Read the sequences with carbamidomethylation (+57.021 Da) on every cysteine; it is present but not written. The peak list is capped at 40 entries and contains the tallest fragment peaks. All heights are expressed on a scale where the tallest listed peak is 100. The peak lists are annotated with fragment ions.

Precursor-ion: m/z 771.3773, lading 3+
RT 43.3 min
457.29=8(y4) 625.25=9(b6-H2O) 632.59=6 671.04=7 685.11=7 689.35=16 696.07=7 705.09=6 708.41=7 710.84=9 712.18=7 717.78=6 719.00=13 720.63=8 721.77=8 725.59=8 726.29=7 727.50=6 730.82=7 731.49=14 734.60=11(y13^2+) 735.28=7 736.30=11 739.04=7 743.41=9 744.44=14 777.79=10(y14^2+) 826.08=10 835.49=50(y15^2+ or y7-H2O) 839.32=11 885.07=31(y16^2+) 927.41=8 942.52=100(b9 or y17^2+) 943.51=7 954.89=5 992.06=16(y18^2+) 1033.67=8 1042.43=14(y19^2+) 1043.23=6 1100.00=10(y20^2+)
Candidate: LDTVDVDSPDLTSTCHVPGRK (almost certain, 99%)
PTMs: only the fixed ones
Calculated mass: 2311.1114 Da
Intensity explained: 51%
Organism: Rattus norvegicus
Measured neutral mass: 2311.110 Da
Residues the ladder does not order: V4-D5, V6-D7, P9-V17, P18-K21

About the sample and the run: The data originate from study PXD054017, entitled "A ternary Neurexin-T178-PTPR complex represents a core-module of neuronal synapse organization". Species listed for the study: Mus musculus and Rattus norvegicus. Recorded for this sample: material: brain membrane fraction; treatment: affinity purification with anti-NLGN3; method: Orbitrap Elite, CID top10. The proteins had been digested by trypsin. These are CID spectra. Fragment m/z values are accurate only to about 0.5.